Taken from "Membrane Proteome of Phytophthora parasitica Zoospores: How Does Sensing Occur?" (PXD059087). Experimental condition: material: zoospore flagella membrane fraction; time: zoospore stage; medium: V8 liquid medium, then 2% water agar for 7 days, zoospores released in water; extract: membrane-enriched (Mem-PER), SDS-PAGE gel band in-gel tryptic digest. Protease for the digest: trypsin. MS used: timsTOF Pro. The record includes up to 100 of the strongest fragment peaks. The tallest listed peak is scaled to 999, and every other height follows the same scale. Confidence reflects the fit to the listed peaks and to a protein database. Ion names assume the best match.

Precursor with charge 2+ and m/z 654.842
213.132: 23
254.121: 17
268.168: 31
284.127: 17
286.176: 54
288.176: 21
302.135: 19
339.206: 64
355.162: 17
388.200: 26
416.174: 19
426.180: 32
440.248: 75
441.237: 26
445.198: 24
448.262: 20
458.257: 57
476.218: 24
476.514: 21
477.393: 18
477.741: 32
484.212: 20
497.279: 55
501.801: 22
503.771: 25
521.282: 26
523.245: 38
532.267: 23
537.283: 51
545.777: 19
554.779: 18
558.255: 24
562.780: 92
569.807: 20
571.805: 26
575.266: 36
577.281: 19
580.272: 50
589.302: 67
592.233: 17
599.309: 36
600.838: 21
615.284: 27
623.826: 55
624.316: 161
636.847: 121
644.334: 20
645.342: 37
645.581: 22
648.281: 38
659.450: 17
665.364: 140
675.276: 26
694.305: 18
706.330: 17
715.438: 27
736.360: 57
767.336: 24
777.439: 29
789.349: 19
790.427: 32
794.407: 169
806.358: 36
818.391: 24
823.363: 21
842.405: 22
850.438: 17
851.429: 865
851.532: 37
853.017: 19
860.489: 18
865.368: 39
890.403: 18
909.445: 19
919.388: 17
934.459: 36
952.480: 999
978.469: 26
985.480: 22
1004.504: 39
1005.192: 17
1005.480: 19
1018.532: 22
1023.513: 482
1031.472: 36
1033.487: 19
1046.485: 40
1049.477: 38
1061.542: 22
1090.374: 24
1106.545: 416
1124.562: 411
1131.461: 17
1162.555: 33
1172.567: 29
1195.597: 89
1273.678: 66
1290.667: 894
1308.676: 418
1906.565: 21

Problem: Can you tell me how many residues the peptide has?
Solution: Number of residues: 12.

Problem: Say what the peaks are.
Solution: 665.364 = y5; 794.407 = y6 +E; 851.429 = y7 +G; 952.480 = y8 +T; 1023.513 = y9 +A; 1124.562 = y10 +T; 562.780 = y10²⁺; 1195.597 = y11 +A; 286.176 = b3 +LAT; 458.257 = b5 +AT; 644.334 = b7 +GE; 1049.477 = b10 +QNY; 934.459 = y8-H2O; 1106.545 = y10-H2O; 589.302 = y11-H2O²⁺; 268.168 = b3-H2O; 339.206 = b4-H2O; 440.248 = b5-H2O; 497.279 = b6-H2O; 1031.472 = b10-H2O; 1308.676 = precursor

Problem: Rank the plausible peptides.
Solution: LATATGEQNYIK - confident, 99%

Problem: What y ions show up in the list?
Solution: y5, y6, y7, y8, y9, y10 and y11.

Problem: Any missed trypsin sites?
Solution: Missed cleavages: none.

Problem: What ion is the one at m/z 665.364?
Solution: m/z 665.364 is assigned as y5, that is, the last 5 residues (QNYIK), charge 1+.